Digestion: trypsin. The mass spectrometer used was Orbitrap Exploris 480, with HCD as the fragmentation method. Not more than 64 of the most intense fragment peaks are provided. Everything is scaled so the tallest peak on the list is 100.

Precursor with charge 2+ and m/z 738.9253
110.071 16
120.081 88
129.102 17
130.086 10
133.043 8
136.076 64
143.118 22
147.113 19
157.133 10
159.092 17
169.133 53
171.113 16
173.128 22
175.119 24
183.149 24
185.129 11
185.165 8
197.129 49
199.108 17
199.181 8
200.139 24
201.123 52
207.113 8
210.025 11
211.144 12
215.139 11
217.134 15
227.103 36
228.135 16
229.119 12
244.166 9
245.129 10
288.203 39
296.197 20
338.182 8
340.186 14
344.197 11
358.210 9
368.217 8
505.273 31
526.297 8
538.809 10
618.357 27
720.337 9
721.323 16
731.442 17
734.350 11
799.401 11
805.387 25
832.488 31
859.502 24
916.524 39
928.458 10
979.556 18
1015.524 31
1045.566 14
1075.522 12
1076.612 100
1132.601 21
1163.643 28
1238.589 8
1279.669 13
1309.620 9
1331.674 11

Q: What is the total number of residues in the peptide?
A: Peptide length = 14 residues.

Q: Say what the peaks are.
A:
ion	m/z
y10	1076.61
imm(F)	120.08
b2	201.12
y5	505.27
y8	832.49
y11	1163.64
y6	618.36
y1	175.12
a2	173.13
b3-H2O	296.20
y9	979.56
y7	731.44
y10++	538.81

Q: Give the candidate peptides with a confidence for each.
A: LSLSPFTLIGATTR (99%)

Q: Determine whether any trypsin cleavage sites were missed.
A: No, none.

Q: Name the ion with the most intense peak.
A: m/z 1076.612 is due to y10, that is, the last 10 residues (PFTLIGATTR), charge 1+.

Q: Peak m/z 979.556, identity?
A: Peak m/z 979.556 -> y9: the last 9 residues (FTLIGATTR), charge 1+.